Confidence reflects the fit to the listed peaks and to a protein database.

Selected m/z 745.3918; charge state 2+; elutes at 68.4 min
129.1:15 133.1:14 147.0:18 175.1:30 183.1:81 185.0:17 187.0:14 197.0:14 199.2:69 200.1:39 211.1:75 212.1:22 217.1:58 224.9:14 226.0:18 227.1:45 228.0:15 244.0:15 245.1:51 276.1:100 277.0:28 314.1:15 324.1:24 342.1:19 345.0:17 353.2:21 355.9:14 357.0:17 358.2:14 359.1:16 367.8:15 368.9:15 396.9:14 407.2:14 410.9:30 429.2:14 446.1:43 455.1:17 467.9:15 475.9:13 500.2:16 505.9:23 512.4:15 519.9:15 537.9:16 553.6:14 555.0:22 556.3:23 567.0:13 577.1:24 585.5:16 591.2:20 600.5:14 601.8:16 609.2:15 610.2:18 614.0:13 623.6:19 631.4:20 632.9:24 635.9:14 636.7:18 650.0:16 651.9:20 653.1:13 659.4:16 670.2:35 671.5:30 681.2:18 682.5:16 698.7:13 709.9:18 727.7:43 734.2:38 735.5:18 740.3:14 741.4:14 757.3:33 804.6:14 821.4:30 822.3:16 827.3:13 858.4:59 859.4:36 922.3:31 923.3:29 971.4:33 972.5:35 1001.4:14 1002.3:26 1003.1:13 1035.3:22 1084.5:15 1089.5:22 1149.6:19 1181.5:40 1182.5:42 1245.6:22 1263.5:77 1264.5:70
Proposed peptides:
#1 PFPLLTSPVEM[Oxidation]SR - firm
Theoretical neutral mass: 1488.7647 Da
Bond coverage: 6 of 12
Precursor neutral mass: 1488.769 Da
Termini: one end was not made by the enzyme
What each peak is: 175.1 (y1) | 734.2 (y6) | 367.8 (y6^2) | 821.4 (y7) | 922.3 (y8) | 1245.6 (y11) | 245.1 (b2) | 342.1 (b3) | 227.1 (b2-H2O) | 324.1 (b3-H2O) | 217.1 (a2) | 314.1 (a3) | 822.3 (y7 iso1)

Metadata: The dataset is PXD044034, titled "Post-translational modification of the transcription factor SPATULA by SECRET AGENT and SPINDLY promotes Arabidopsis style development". Sample from Arabidopsis thaliana. GFP-Trap immunoprecipitation of SPT–sYFP from inflorescence buds, SDS-PAGE, in-gel trypsin digestion; nanoLC-MS/MS on C18 (HSS T3) with Orbitrap Eclipse/Fusion, positive mode, DDA with HCD MS2 in ion trap. Experimental condition: material: inflorescence. Proteins were cut into peptides with trypsin. Fragment ions were generated by HCD. Fragment masses are of low resolution, good to about 0.5 m/z.